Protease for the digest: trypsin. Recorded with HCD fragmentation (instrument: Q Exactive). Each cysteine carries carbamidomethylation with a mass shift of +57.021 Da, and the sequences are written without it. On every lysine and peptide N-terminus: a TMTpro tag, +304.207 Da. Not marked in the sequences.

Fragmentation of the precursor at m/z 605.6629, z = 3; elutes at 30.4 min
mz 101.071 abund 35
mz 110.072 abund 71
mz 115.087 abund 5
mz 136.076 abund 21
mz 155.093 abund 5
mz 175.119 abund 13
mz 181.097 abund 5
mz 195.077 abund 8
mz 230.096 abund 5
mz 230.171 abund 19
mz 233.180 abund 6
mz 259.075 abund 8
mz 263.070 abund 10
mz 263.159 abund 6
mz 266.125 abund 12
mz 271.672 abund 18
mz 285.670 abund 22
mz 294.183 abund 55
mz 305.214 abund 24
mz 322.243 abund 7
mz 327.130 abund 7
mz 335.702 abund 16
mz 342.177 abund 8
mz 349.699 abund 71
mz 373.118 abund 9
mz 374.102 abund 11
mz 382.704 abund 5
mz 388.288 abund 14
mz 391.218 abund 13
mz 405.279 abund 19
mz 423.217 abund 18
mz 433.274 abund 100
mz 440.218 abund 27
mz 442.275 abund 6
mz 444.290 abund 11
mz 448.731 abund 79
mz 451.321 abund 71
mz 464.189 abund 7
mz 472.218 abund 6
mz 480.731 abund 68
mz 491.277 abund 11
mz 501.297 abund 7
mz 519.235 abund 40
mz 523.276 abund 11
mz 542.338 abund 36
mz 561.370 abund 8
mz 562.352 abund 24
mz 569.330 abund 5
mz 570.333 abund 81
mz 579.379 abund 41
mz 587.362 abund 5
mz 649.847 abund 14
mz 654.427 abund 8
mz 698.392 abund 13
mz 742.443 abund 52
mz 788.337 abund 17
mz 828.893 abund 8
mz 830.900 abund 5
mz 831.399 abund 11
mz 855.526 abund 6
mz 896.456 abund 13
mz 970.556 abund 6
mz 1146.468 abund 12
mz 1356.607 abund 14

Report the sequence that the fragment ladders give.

Precursor m/z = 605.6629, charge = 3+, neutral mass = 1813.967 Da.

y ions read from the C-terminal end; the starting point is water plus a proton (19.018):
y1 451.321: +432.303 = K(+304.21)
y2 579.379: +128.058 = Q
y3 742.443: +163.064 = Y
y4 855.526: +113.083 = L/I
y5 970.556: +115.030 = D
Delta mass, final y ion to intact peptide (MH+): 844.42 = a stretch of undetermined residues

Beginning at a proton (1.007), read the b ions from the N-terminus:
b1 433.274: +432.267 = Q with the terminal +304.21
b2 570.333: +137.059 = H
b3 698.392: +128.059 = Q

Between the cleavages of b 698.392 and y 970.556, by the precursor mass: 147.03 = M(+15.99)

Matched peptide: QHQM(+15.99)DIYQK. Calculated mass: 1813.964 Da. The mass differences alone cannot distinguish L from I.

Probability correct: 99%
Labelled peaks: {"imm Q": 101.07, "imm H": 110.07, "imm Y": 136.08, "M(+15.99)D internal": 263.07, "HQ internal": 266.13, "b2++": 285.67, "cleaved tag": 305.21, "b3++": 349.70, "a1+": 405.28, "b4++": 423.22, "b1+": 433.27, "y1+": 451.32, "b5-NH3++": 472.22, "b5++": 480.73, "a2+": 542.34, "y2-H2O+": 561.37, "y2-NH3+": 562.35, "b2+": 570.33, "y2+": 579.38, "b3+": 698.39, "y3+": 742.44, "y4+": 855.53, "b5-CH4SO+": 896.46, "y5+": 970.56}